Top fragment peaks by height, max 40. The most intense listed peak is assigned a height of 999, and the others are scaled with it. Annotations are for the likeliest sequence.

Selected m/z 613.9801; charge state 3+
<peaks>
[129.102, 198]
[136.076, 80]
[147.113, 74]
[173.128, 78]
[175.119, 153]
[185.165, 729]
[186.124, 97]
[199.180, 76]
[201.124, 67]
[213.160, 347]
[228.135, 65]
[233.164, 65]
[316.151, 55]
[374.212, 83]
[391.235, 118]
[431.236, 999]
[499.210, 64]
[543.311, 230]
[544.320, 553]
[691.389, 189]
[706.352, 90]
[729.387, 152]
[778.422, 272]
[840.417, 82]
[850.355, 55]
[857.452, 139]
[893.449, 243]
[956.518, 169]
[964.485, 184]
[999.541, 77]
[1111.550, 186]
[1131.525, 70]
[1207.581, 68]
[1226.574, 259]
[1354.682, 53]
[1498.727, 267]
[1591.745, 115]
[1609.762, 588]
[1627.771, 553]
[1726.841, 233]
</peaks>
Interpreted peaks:
m/z 175.119: y1 +R
m/z 374.212: y3 +AQ
m/z 431.236: y4 +G
m/z 544.320: y5 +L
m/z 691.389: y6 +F
m/z 778.422: y7 +S
m/z 893.449: y8 +D
m/z 964.485: y9 +A
m/z 1111.550: y10 +F
m/z 1226.574: y11 +D
m/z 1354.682: y12 +K
m/z 706.352: y13 2+ +G
m/z 1498.727: y14 +S
m/z 1627.771: y15 +Q(+0.98)
m/z 1726.841: y16 +V
m/z 213.160: b2 +IV
m/z 1609.762: y15-H2O
m/z 1131.525: b11-H2O
m/z 185.165: a2
m/z 186.124: int. GK
m/z 316.151: int. VQ(+0.98)S
Plausible peptides:
1) IVQ(+0.98)SGKDFADSFLGAQR [moderate]
2) IVQSGKDFADSFLGAQR isolated at M+1 [very low]

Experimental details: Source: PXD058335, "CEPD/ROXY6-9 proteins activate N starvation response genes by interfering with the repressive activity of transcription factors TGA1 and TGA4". The sample comes from Arabidopsis thaliana. Recorded for this sample: strain: Col-0; material: root; treatment: biotin 150 µM, 1 h; extract: streptavidin pull-down of biotinylated proteins. The proteins underwent trypsin digestion. Data acquired on Q Exactive HF. Peaks come from MaxQuant's processed lists, in which most multiply charged fragments are given as 1+.